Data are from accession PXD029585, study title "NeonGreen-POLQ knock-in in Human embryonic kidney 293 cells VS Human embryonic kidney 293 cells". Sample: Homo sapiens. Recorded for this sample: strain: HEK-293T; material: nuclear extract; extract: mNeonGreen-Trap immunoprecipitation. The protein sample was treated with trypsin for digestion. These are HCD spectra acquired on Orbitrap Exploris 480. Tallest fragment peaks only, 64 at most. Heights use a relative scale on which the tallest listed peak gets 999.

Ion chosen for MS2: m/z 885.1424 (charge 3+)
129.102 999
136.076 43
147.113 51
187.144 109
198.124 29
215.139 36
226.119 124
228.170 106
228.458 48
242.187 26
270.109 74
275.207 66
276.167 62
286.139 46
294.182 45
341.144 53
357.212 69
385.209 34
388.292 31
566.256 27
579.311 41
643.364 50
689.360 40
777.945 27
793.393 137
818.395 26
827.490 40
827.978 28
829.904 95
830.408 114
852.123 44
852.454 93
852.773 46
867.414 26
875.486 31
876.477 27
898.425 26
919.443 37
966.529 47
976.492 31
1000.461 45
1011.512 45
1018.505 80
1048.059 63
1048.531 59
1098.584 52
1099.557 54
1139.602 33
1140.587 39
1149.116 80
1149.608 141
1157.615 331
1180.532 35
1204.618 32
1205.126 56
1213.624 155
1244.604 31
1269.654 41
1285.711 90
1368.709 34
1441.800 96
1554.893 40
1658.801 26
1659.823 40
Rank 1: VKETTYYDVLGVKPNATQEELKK
Probability correct: 0.99
Mods: none; Formula: C119H193N29O39; Monoisotopic mass: 2652.4010 Da; Precursor mass error: +1.6 ppm; Backbone bonds with an ion: 16 of 22; From protein: DnaJ homolog subfamily A member 1 (DNAJA1, P31689); Protein positions: 2-24; Order not fixed by the main ion series: Y7-D8, P14-A16, T17-E20
Peak identities:
* 129.102 = y1-H2O
* 136.076 = imm Y
* 147.113 = y1
* 228.170 = b2
* 275.207 = y2
* 357.212 = b3
* 385.209 = int. DVLG
* 388.292 = y3
* 579.311 = y10^2
* 643.364 = y11^2
* 777.945 = y14^2
* 827.490 = y15^2
* 852.123 = y22^3
* 852.454 = y22^3 13C
* 867.414 = b7-H2O
* 875.486 = y7
* 876.477 = y16-NH3^2
* 966.529 = y17^2
* 1000.461 = b8
* 1048.059 = y18^2
* 1098.584 = y19^2
* 1139.602 = y10-H2O
* 1140.587 = y10-NH3
* 1149.116 = y20^2
* 1149.608 = y20^2 13C
* 1157.615 = y10
* 1204.618 = y21-H2O^2
* 1205.126 = y21-NH3^2
* 1213.624 = y21^2
* 1269.654 = b11
* 1285.711 = y11
* 1368.709 = b12
* 1441.800 = y13
* 1554.893 = y14